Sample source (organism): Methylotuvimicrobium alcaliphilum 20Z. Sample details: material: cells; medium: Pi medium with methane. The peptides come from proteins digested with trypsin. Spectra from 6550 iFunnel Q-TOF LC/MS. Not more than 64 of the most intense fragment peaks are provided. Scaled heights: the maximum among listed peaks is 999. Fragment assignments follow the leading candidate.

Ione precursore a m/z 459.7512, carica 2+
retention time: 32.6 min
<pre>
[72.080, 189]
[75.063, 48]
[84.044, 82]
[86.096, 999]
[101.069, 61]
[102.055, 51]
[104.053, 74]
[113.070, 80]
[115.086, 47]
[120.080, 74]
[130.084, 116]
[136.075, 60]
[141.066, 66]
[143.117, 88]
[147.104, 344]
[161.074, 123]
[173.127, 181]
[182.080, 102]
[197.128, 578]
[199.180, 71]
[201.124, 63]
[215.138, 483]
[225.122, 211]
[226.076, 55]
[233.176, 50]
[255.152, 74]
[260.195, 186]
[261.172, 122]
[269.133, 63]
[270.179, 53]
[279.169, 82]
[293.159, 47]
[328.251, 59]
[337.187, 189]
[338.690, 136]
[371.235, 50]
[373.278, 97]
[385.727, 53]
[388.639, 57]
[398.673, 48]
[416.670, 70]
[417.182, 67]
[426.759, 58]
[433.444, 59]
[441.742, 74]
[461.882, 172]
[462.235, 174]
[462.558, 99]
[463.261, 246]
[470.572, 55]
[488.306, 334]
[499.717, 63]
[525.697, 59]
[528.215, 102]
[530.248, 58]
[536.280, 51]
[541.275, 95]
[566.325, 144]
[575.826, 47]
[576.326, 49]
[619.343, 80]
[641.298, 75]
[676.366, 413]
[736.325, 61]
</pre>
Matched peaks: 260.195 [y2 +LK] | 373.278 [y3 +L] | 488.306 [y4 +D] | 619.343 [y5 +M] | 676.366 [y6 +G] | 338.690 [y6^2+] | 130.084 [y1-NH3] | 225.122 [b2-H2O] | 528.215 [b5-H2O] | 641.298 [b6-H2O] | 102.055 [a1] | 215.138 [a2] | 84.044 [immonium E-H2O] | 86.096 [immonium L/I] | 104.053 [immonium M]
Likeliest peptide: ELGMDLLK
P(correct): 99%
Mods: none
Elemental formula: C40H71N9O13S
Calculated monoisotopic mass: 917.4892 Da
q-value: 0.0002
Measured neutral mass: 917.488 Da
Stretches of unproven order: E1-L2, L7-K8